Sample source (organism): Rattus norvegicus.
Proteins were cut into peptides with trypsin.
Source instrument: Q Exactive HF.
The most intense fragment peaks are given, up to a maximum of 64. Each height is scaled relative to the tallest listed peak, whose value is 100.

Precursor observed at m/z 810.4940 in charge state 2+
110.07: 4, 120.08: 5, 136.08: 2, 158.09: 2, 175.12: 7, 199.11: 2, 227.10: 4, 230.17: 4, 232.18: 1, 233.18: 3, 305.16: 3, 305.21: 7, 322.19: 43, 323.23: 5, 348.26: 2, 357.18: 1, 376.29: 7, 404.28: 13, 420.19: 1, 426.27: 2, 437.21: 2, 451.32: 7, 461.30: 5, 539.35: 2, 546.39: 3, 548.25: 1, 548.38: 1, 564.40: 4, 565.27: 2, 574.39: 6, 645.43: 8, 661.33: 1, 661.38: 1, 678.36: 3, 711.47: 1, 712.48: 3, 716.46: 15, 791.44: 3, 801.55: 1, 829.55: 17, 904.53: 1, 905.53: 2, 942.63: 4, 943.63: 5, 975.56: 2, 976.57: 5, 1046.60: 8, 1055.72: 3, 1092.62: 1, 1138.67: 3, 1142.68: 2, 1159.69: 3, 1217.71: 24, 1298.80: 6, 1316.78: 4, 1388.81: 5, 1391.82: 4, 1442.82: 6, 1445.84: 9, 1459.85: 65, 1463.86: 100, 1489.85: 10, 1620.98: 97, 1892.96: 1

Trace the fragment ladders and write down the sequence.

From precursor m/z 810.4940 and charge 2+, the neutral mass comes to 1618.973 Da.

For the y series, read from the C-terminus and start from water plus a proton (19.018):
y1 175.12: +156.10 = R
y2 322.19: +147.07 = F
y3 437.21: +115.02 = D
y4 565.27: +128.06 = Q
y5 678.36: +113.09 = L/I
y6 791.44: +113.08 = L/I
y7 904.53: +113.09 = L/I
y8 975.56: +71.03 = A
y9 1046.60: +71.04 = A
y10 1159.69: +113.09 = L/I
Intact peptide (MH+) less the final y ion: 460.29 = possibly R, or G + V, after taking off the terminal +304.21 (order not shown)

Start at 1.007 (a proton) and follow the b series from the N-terminus:
b1 404.28: +403.27 = V with the terminal +304.21
b2 461.30: +57.02 = G
b3 574.39: +113.09 = L/I
b4 645.43: +71.04 = A
b5 716.46: +71.03 = A
b6 829.55: +113.09 = L/I
b7 942.63: +113.08 = L/I
b8 1055.72: +113.09 = L/I
b10 1298.80: +243.08 = possibly D + Q, or E + N (order not shown)
From the last b ion up to MH+ less water: 303.17 = possibly F + R (order not shown)

The matching sequence is [TMTpro]-VGLAALIIQDFR, which has a calculated mass of 1618.973 Da. Note that the steps do not separate L from I.

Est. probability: 0.99
Ions assigned: imm. F 120.08, y1-NH3 158.09, y1 175.12, y2-NH3 305.16, cleaved tag 305.21, y2 322.19, int IQD 357.18, a1 376.29, b1 404.28, y3-NH3 420.19, y3 437.21, b2 461.30, a3 546.39, y4-NH3 548.25, y4 565.27, b3 574.39, b4 645.43, y5-NH3 661.33, y5 678.36, b5 716.46, y6 791.44, a6 801.55, b6 829.55, y7 904.53, b7 942.63, y8 975.56, y9 1046.60, b8 1055.72, y10 1159.69, b10 1298.80